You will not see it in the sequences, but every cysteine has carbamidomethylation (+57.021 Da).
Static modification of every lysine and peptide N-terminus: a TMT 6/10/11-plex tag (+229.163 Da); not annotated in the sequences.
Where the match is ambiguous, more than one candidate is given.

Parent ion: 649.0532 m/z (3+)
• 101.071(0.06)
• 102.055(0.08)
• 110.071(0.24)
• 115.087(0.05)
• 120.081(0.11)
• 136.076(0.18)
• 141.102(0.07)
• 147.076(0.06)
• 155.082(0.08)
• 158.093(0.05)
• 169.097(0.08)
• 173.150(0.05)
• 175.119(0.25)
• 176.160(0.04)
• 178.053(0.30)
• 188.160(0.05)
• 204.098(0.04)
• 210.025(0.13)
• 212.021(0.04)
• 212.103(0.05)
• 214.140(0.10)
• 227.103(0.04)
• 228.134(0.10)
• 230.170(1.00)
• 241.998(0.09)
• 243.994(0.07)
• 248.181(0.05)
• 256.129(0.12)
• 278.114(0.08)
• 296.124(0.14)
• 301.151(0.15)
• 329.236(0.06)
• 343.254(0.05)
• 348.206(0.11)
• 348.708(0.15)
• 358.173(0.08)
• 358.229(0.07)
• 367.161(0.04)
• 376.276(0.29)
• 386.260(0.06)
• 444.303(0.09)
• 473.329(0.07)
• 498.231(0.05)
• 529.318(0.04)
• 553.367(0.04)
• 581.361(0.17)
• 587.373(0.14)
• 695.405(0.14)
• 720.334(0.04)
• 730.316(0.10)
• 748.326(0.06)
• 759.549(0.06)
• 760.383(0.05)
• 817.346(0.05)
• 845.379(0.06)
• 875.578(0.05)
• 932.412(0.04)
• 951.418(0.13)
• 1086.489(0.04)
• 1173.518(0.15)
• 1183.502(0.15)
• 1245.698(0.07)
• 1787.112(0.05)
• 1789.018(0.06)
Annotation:
376.28  y1
587.37  y3
358.23  b1
760.38  b4
1245.70  b6
101.07  Q immonium
230.17  whole tag
Best candidate: QWTDKQLPNK
Confidence: 90%
PTMs: only the fixed ones
Theoretical neutral mass: 1944.1401 Da
Share of listed intensity explained: 25%
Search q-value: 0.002
Neutral mass: 1944.138 Da
Stretches of unproven order: W2-D4, K5-Q6, P8-N9

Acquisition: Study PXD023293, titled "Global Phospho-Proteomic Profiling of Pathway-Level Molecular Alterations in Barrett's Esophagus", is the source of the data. Sample source (organism): Homo sapiens. Conditions of this sample: material: esophageal biopsy; multiplexed: Barrett's esophagus, paired adjacent normal and non-Barrett's control biopsies. Enzyme: trypsin. The instrument in this experiment was Q Exactive HF-X. Processing: isotope clusters collapsed and converted to charge 1; other peaks left as measured.